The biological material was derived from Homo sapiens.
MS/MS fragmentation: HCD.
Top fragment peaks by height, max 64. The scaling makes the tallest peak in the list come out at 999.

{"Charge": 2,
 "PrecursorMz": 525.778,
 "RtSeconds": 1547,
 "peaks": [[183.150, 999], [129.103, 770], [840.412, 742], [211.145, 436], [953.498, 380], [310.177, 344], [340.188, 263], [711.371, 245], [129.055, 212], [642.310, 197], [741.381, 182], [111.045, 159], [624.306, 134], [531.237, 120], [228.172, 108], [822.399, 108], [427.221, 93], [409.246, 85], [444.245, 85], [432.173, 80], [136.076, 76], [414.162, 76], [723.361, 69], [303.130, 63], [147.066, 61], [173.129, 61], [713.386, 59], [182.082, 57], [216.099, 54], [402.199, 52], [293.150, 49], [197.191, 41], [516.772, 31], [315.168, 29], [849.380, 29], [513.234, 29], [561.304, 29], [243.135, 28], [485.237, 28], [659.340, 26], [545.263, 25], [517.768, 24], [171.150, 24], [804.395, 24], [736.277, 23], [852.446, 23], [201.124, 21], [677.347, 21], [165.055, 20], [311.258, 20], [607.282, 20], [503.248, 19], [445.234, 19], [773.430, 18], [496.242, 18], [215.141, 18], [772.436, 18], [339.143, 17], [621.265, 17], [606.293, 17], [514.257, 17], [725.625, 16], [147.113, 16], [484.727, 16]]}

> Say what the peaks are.
* 183.150 = a2
* 840.412 = y7
* 211.145 = b2
* 953.498 = y8
* 310.177 = y2
* 340.188 = b3
* 711.371 = y6
* 642.310 = b6
* 741.381 = b7
* 624.306 = b6-H2O
* 228.172 = int(VK)
* 822.399 = y7-H2O
* 427.221 = b4
* 409.246 = y3
* 432.173 = int(ESSQ)
* 136.076 = imm(Y)
* 303.130 = int(SSQ)
* 713.386 = a7
* 182.082 = y1
* 216.099 = int(SQ)
* 402.199 = int(SSQV)
* 293.150 = y2-NH3
* 516.772 = prec-H2O²⁺
* 315.168 = int(SQV)
* 243.135 = int(LE)
* 852.446 = b8-NH3
* 496.242 = b5-H2O
* 215.141 = int(LE-CO)
* 514.257 = b5

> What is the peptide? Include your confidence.
PLESSQVKY 99%

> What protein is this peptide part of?
Protein TFG (TFG, Q92734), residues 96 to 104.

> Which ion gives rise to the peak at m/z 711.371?
m/z 711.371 represents y6, namely the last 6 residues (SSQVKY), charge 1+.